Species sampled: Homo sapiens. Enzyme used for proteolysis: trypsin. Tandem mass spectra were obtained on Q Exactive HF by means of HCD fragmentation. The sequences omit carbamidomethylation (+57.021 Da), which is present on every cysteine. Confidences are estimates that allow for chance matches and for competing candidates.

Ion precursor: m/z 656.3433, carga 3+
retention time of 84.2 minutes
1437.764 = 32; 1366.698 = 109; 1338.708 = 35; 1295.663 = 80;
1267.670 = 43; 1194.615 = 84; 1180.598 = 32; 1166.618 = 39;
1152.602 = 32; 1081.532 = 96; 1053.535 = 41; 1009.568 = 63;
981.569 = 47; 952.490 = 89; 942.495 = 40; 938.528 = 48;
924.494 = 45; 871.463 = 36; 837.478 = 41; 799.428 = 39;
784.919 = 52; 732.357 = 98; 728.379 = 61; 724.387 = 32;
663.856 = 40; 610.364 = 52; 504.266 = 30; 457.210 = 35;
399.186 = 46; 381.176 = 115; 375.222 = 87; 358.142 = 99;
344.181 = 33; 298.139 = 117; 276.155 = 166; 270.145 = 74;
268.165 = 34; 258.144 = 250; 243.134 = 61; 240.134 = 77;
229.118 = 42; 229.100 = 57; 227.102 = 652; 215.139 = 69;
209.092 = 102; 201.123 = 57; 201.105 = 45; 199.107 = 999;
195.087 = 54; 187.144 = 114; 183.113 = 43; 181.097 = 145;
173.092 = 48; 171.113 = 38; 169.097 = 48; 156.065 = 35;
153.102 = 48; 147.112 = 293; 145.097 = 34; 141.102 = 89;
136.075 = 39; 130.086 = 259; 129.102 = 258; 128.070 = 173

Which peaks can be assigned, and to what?
y1 at 147.112, y2 at 276.155, y3 at 375.222, y4 at 504.266, y6 at 732.357, y8 at 942.495, y11^2+ at 663.856, y12^2+ at 728.379, y13^2+ at 784.919, b1 at 156.065, b2 at 227.102, b3 at 298.139, b4 at 399.186, y1-H2O at 129.102, y1-NH3 at 130.086, y2-H2O at 258.144, b2-H2O at 209.092, b4-H2O at 381.176, a1 at 128.070, a2 at 199.107, a3 at 270.145, int AT-CO at 145.097, int AT at 173.092, int TL-CO at 187.144, int PM-CO at 201.105, int EV-CO at 201.123, int TL at 215.139, int PM at 229.100, int EV at 229.118, int LE at 243.134, int TLE at 344.181, int PME at 358.142, int PMEV at 457.210

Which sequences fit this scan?
[+26.0157]-EAATLEVERPLPMEVEK
ID confidence: probable

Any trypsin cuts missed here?
Zero missed sites.

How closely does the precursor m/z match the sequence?
0.0 ppm, based on a calculated m/z of 656.3433.

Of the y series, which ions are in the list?
y1, y2, y3, y4, y6, y8, y11, y12 and y13.

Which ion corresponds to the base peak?
The ion a2 accounts for m/z 199.107: the first 2 residues (EA), charge 1+, minus CO.